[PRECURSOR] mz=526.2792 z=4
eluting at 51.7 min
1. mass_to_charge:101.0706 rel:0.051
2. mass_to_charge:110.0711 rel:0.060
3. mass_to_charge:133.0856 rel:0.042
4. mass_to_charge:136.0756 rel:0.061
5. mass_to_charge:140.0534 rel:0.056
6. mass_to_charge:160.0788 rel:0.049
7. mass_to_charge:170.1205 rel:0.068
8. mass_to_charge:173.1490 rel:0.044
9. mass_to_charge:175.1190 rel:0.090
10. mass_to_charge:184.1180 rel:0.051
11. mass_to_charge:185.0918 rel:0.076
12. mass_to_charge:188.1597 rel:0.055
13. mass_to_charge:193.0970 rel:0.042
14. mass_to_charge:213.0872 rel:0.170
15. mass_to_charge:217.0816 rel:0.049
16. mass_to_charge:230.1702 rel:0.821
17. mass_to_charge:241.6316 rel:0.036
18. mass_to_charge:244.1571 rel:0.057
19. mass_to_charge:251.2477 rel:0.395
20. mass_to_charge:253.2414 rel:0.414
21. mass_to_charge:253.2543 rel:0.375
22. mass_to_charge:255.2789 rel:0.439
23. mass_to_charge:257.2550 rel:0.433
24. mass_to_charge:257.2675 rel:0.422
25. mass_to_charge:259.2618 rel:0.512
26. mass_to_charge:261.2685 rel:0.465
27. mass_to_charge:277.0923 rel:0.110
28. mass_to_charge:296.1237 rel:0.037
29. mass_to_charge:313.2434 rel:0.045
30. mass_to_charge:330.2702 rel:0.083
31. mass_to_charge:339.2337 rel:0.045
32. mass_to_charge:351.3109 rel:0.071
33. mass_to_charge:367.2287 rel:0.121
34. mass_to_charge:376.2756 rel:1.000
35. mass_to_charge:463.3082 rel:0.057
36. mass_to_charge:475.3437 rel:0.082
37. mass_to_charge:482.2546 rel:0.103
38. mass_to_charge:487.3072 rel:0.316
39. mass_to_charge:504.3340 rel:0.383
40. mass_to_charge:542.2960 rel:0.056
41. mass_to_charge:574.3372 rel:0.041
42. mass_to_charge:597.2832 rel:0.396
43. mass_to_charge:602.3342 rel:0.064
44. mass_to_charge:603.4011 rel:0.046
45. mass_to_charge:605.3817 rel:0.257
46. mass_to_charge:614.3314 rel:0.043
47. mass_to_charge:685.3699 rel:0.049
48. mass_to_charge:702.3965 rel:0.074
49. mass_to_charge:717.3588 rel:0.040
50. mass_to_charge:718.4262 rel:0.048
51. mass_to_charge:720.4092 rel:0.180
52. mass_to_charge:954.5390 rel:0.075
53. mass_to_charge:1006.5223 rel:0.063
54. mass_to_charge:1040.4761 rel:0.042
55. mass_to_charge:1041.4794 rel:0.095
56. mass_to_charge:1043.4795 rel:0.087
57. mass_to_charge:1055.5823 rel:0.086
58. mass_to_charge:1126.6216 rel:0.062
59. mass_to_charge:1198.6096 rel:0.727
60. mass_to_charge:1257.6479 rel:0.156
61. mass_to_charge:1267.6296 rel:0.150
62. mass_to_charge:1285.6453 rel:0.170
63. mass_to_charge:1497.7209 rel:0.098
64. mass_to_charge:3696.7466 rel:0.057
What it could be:
1. [+229.1629]-HDDK[+229.1629]EDSPDTQK[+229.1629], probability 0.99
Modifications: a TMT 6/10/11-plex tag on the N-terminus, a TMT 6/10/11-plex tag on K4 and a TMT 6/10/11-plex tag on K12
Calculated monoisotopic mass: 2101.0896 Da
Share of listed intensity explained: 50%
Bonds covered: 11 of 11
Source protein: ER membrane protein complex subunit 4 (MGAL_10B035208, A0A8B6EDA1)
Residues: 47-58
Organism: Mytilus galloprovincialis
Order taken from the database: none
Fragment annotation:
376.2756	y1
230.1702	tag ion
1198.6096	b6
597.2832	b3
504.3340	y2
487.3072	y2-NH3
605.3817	y3
720.4092	y4
1285.6453	b7
1257.6479	a7
1267.6296	b7-H2O
367.2287	b1
482.2546	b2
1497.7209	b9
954.5390	b4
702.3965	y4-H2O
602.3342	int. DK[+229.1629]E
110.0711	H immonium
244.1571	y2-NH3 2+
542.2960	b5 2+
101.0706	Q immonium
184.1180	b1 2+
339.2337	a1
717.3588	int. DDK[+229.1629]E
241.6316	b2 2+

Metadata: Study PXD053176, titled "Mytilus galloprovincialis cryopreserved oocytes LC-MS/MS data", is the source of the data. Species: Mytilus galloprovincialis. Enzyme: trypsin. Acquired on LTQ Orbitrap Elite.